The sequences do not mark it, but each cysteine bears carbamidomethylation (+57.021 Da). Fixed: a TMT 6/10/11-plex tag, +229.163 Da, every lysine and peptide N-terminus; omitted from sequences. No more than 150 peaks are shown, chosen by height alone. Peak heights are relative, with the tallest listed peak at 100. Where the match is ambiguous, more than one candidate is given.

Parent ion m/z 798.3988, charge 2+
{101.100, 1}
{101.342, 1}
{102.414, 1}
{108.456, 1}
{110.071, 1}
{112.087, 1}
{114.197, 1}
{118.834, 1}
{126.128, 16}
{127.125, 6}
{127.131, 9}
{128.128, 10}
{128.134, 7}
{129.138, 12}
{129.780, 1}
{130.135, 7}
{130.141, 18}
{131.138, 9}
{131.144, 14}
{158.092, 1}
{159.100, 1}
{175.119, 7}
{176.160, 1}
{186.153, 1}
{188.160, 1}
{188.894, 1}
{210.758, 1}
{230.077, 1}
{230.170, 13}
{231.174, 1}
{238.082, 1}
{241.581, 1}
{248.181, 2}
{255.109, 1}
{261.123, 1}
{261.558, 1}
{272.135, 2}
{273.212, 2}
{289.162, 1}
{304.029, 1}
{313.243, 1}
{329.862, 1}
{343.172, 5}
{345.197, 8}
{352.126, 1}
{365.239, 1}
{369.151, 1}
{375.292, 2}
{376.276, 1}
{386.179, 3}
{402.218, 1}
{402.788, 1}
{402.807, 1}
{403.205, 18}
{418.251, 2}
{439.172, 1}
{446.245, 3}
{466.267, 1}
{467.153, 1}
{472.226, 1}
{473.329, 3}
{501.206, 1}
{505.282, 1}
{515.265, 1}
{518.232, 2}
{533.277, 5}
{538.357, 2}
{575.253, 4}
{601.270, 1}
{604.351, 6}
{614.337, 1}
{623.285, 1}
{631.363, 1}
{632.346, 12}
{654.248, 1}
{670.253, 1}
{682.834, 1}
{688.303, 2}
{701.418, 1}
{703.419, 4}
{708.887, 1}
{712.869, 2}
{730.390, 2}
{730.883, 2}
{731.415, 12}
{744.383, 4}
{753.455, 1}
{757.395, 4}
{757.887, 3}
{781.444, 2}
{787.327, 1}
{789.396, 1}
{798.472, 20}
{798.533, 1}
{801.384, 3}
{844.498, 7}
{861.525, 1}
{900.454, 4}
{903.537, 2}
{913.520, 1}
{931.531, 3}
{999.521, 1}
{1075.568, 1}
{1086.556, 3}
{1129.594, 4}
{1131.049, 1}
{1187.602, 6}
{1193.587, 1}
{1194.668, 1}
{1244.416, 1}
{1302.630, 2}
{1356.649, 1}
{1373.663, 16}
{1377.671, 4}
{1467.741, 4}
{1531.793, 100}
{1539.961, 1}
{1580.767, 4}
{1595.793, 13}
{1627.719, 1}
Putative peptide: DTSVVLSM[Oxidation]DNNR
Estimated probability: 99%
Molecular formula: C61[13C]4H111N18[15N]O25S
Monoisotopic mass: 1594.7824 Da
Cleavages seen: 11 of 11
Termini: one end was not made by the enzyme
Explained peaks:
175.119 y1
289.162 y2
403.205 y3
518.232 y4
345.197 b1
446.245 b2
533.277 b3
632.346 b4
731.415 b5
844.498 b6
931.531 b7
1193.587 b9
158.092 y1-NH3
272.135 y2-NH3
386.179 y3-NH3
501.206 y4-NH3
601.270 y5-CH4SO
688.303 y6-CH4SO
801.384 y7-CH4SO
900.454 y8-CH4SO
999.521 y9-CH4SO
1086.556 y10-CH4SO
1187.602 y11-CH4SO
515.265 b3-H2O
614.337 b4-H2O
913.520 b7-H2O
1129.594 b9-CH4SO
418.251 a2
505.282 a3
604.351 a4
703.419 a5
903.537 a7
789.396 precursor-H2O++
1595.793 precursor
112.087 imm R-NH3
230.170 tag ion
126.128 reporter
127.125 reporter
127.131 reporter
128.128 reporter
128.134 reporter
129.138 reporter
130.135 reporter
130.141 reporter
131.138 reporter
131.144 reporter
231.174 tag ion isotope

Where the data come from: The material is from Homo sapiens. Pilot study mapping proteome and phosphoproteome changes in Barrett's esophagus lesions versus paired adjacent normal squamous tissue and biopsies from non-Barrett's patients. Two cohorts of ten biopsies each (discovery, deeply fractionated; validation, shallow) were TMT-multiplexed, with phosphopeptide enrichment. Experimental condition: material: esophageal biopsy; multiplexed: Barrett's esophagus, paired adjacent normal and non-Barrett's control biopsies. Protein cleavage by trypsin. Mass spectrometer: Q Exactive HF-X. Charge deconvolution was applied to those fragments whose charge was readable.